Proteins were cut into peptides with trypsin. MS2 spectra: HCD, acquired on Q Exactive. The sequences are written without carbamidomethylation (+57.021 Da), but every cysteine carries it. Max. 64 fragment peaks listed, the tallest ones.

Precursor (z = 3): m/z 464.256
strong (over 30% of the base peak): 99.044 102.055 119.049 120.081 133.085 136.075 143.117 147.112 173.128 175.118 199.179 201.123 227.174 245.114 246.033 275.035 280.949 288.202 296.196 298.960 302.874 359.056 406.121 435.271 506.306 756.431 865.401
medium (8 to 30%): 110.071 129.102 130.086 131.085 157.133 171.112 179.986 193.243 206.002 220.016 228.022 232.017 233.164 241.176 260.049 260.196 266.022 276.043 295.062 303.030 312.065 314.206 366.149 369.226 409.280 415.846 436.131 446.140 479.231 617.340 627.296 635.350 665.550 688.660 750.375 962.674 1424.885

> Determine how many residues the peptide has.
Length: 12 residues.

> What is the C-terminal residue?
R, arginine.

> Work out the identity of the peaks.
175.118: y1 +R
288.202: y2 +I
435.271: y3 +F
506.306: y4 +A
635.350: y5 +E
750.375: y6 +D
865.401: y7 +D
227.174: b2 +LL
314.206: b3 +S
617.340: y5-H2O
296.196: b3-H2O
409.280: b4-H2O
199.179: a2
102.055: immonium E
120.081: immonium F

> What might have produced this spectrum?
LLSLVDDEAFIR
Match confidence: confident, 99%

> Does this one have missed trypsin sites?
No.

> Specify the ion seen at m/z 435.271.
The signal at m/z 435.271 is annotated y3: the last 3 residues (FIR), charge 1+.

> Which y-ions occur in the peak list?
y1, y2, y3, y4, y5, y6 and y7.

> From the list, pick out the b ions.
b2 and b3.